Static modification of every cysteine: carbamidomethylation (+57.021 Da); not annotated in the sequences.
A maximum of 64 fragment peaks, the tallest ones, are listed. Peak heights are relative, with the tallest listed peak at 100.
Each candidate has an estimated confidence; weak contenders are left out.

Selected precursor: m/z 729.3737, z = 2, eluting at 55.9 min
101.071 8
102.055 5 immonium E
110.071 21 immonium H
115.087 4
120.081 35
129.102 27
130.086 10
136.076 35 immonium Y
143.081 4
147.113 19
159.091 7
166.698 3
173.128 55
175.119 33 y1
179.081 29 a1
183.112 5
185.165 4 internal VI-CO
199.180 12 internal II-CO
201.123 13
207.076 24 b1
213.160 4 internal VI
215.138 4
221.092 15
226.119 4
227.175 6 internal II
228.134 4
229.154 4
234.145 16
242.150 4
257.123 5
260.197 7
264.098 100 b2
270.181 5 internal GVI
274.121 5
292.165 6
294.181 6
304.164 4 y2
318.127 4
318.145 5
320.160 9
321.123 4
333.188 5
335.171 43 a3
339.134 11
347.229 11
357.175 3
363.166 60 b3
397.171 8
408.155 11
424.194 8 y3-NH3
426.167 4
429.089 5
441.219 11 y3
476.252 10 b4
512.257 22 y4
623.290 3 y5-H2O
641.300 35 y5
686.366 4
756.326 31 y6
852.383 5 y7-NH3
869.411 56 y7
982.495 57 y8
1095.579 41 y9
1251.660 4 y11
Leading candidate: [Carbamyl]-YGVIILDEAHER, 0.99
Formula: C64H100N18O21 | Precursor mass error: +1.2 ppm | Backbone bonds with an ion: 11 of 11 | Species: Homo sapiens | Neutral mass: 1456.733 Da

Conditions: The sample originates from Homo sapiens. Sample details: clinical group: histologically normal; time: adult; material: monocytes; extract: basic reversed-phase peptide fractionation; method: basic reversed-phase fractionation, LTQ Orbitrap Velos; fraction: 05. Protease: trypsin. Precursors were fragmented using HCD.